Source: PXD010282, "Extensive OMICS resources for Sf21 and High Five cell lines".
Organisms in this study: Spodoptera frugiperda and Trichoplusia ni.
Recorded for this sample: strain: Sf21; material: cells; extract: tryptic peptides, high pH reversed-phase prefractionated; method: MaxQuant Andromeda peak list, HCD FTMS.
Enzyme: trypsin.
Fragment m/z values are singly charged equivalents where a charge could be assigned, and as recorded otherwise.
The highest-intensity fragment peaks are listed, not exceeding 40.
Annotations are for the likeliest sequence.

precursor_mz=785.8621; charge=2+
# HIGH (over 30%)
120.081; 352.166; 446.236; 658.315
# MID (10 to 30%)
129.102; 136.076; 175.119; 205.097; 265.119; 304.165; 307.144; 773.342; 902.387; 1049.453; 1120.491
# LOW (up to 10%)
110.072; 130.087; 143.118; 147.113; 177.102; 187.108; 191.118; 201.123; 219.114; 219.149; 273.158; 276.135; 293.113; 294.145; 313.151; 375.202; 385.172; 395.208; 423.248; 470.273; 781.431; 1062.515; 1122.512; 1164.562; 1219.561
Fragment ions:
y_1: 175.119
y_2: 304.165
y_3: 375.202
y_4: 446.236
y_6: 658.315
y_7: 773.342
y_8: 902.387
y_9: 1049.453
y_10: 1120.491
y_11: 1219.561
b_2: 205.097
b_3: 352.166
a_2: 177.102
AF-CO internal: 191.118
AF internal: 219.114
F immonium: 120.081
Likeliest peptide: FGFVAFEDPDAAER
Confidence: confident
Mods: none
Molecular formula: C72H99N17O23
Share of listed intensity explained: 71%
Bonds covered: 11 of 13
Observed mass: 1569.710 Da
Residues the ladder does not order: F1-G2, P9-D10